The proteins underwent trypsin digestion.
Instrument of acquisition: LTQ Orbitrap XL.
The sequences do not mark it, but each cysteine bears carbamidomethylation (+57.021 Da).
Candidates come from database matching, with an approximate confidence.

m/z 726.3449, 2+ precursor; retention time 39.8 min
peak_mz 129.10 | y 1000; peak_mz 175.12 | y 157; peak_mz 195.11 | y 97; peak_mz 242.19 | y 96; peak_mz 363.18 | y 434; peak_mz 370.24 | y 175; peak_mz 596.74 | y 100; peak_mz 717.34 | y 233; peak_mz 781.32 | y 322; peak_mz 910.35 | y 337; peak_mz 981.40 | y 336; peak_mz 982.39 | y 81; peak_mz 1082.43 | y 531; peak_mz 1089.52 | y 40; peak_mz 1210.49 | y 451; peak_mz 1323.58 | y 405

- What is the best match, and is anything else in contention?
  KLQTAESSEDGMR (99%)

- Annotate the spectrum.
  175.12: y1 | 363.18: y3 | 781.32: y7 | 910.35: y8 | 981.40: y9 | 1082.43: y10 | 1210.49: y11 | 1323.58: y12 | 242.19: b2 | 370.24: b3 | 1089.52: b10 | 596.74: y11-18^2 | 717.34: p-18^2

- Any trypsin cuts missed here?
  1, namely after K1.

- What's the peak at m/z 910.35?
  mz=910.35; ion=y8; description=the last 8 residues (ESSEDGMR), charge 1+

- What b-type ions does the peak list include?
  b2, b3 and b10.

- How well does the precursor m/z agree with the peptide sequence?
  Error in ppm: +2.1 (calculated m/z 726.3434).